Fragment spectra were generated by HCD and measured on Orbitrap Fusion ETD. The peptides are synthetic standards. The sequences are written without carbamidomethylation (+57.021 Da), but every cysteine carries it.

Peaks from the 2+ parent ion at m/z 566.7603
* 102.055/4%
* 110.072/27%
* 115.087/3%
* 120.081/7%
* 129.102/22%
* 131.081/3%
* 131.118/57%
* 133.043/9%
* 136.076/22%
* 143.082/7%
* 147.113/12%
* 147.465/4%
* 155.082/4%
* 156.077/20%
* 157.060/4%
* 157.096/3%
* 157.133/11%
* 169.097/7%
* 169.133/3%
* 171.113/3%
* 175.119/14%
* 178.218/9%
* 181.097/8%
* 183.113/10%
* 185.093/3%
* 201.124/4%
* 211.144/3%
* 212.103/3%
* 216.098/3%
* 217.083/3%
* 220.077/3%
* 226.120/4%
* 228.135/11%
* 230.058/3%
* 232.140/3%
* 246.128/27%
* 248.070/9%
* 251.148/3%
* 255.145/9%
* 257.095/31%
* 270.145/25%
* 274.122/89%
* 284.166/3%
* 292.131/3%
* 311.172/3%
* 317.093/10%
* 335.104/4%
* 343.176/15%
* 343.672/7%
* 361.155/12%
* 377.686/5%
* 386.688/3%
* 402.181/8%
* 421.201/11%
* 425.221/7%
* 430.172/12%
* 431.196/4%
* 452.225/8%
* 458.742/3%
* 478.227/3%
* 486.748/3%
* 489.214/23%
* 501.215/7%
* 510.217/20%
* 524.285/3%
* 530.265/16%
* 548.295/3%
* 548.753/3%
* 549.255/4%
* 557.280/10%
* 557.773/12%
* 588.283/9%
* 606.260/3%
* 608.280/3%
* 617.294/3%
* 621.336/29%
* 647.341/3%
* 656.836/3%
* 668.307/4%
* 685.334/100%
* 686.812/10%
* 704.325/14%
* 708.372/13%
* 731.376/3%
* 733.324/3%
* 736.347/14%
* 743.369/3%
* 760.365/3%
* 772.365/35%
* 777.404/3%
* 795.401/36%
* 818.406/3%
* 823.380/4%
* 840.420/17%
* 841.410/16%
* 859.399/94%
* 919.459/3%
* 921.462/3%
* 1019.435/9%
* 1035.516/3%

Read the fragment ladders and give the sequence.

Precursor: m/z 566.7603; charge: 2+; neutral mass: 1131.506 Da.

y series | from C-terminus | start H2O + H+ (19.018):
y1 156.077: +137.059 = H
y2 255.145: +99.068 = V
y3 402.181: +147.036 = M(+15.99)
y4 489.214: +87.033 = S
y5 588.283: +99.069 = V
y6 685.334: +97.051 = P
y7 772.365: +87.031 = S
y8 859.399: +87.034 = S
y9 1019.435: +160.036 = C(+57.02)
Remaining mass between the last y ion and MH+: 113.08 = L/I

b series from the N-terminal end, starting value H+ (1.007):
b2 274.122: +273.115 = a gap that fits C(+57.02) + L/I, or S + W (order open)
b3 361.155: +87.033 = S

Peptide matched to the spectrum: LCSSPVSM[Oxidation]VH, computed mass 1131.505 Da. The mass differences alone cannot distinguish L from I.

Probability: 0.99
Fragment matches:
110.072  Imm-H
133.043  Imm-C(cam)
156.077  y1
157.096  int SP-CO
185.093  int SP
220.077  int CS-CO
230.058  int CS-H2O
246.128  a2
248.070  int CS
255.145  y2
274.122  b2
284.166  int SPV
311.172  y6-CH4SO++
317.093  int CSS-H2O
335.104  int CSS
343.176  y6++
343.672  y6++ isotope
361.155  b3
377.686  y7-H2O++
386.688  y7++
402.181  y3
421.201  y8-H2O++
425.221  y4-CH4SO
430.172  b4-H2O
431.196  int PVSM[Oxidation]
478.227  y9-CH4SO++
489.214  y4
501.215  y9-H2O++
510.217  y9++
524.285  y5-CH4SO
530.265  int PVSM[Oxidation]V
588.283  y5
621.336  y6-CH4SO
685.334  y6
708.372  y7-CH4SO
772.365  y7
795.401  y8-CH4SO
859.399  y8
1019.435  y9